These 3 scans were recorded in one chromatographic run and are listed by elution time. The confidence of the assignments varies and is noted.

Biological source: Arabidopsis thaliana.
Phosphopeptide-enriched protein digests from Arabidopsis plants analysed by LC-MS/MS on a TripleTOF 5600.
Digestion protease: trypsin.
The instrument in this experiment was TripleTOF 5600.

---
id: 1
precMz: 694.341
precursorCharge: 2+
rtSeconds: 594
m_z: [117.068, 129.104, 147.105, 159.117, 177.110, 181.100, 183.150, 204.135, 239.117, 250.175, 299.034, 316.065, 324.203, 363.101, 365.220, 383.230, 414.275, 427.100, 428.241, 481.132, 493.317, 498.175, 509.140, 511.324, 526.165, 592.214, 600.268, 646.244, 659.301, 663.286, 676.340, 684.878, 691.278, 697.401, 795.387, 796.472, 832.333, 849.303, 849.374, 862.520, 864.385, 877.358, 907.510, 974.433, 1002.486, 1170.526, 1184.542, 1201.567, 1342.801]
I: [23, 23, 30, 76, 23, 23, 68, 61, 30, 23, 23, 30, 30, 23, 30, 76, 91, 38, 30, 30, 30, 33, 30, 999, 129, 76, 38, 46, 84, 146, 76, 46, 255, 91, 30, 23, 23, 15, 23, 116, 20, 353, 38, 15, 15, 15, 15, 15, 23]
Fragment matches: y2 (204.135), y4 (414.275), y5 (511.324), y6 (697.401), y7 (796.472), b5 (592.214), b6 (691.278), b7 (877.358), b8 (974.433), b10 (1184.542), y8-NH3 (907.510), a7 (849.374), int. PPIG (365.220)
Possible identities: {"VNCM[Oxidation]QVWPPIGK": "outside chance, 35%"}
Precursor neutral mass: 1386.667 Da

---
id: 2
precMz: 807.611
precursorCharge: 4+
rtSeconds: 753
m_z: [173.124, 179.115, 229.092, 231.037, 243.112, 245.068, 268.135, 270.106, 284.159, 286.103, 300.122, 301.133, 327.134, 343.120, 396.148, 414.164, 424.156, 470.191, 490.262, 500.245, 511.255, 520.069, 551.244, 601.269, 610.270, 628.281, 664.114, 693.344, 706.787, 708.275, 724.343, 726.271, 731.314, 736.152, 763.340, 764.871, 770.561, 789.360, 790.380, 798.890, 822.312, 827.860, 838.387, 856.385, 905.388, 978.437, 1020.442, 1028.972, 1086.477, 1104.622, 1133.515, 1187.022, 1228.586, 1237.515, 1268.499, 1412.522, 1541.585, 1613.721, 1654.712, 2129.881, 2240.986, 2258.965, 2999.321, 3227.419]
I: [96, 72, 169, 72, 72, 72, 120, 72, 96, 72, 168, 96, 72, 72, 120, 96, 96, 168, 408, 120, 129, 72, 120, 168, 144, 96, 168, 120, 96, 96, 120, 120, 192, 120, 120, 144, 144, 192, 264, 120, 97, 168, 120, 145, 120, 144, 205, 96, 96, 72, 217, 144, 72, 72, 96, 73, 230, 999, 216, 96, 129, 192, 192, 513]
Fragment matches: y4 (490.262), y6 (790.380), y8 (1020.442), y9 (1133.515), y10 (1541.585), y11 (1654.712), y11++ (827.860), y14++ (978.437), y15++ (1028.972), y16++ (1086.477), y17 (2258.965), y24 (2999.321), b3 (229.092), b9 (856.385), y17-H2O (2240.986), b8-NH3 (726.271), p (3227.419), int. PDS (300.122), int. NPD (327.134), int. NPDS (414.164)
Possible identities: {"GGNPDSNTLISDTTTVIC[Glutathione]LDDYHSLDR": "uncertain, 40%"}
Precursor neutral mass: 3226.415 Da

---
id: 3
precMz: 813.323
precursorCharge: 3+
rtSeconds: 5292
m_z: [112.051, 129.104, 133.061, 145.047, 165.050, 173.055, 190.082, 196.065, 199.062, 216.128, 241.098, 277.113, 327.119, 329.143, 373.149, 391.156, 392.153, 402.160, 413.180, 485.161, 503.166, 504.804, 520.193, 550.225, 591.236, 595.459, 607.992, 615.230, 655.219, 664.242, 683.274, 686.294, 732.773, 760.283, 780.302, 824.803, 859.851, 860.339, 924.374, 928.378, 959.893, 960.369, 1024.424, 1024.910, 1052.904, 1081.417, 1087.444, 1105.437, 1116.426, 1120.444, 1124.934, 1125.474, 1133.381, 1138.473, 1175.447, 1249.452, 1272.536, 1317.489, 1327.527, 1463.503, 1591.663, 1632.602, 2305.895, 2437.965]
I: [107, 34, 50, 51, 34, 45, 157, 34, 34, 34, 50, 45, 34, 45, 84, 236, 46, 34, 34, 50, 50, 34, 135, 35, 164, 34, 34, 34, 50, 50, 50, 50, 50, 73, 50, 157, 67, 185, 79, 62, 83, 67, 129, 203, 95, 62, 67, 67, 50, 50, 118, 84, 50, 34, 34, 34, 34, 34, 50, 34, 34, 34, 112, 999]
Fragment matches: y1 (133.061), y2 (190.082), y3 (277.113), y5 (391.156), y6 (520.193), y7 (591.236), b8 (1105.437), b15++ (824.803), b16++ (860.339), b17++ (924.374), b18++ (959.893), b20++ (1052.904), b21++ (1081.417), b22++ (1124.934), b23 (2305.895), y2-NH3 (173.055), y5-H2O (373.149), y6-NH3 (503.166), b14-H2O++ (780.302), b22-NH3++ (1116.426), int. QAE (329.143)
Possible identities: {"KSPC[Glutathione]APSEGGEDGGAAQAEGGSGN": "outside chance, 35%"}
Precursor neutral mass: 2436.947 Da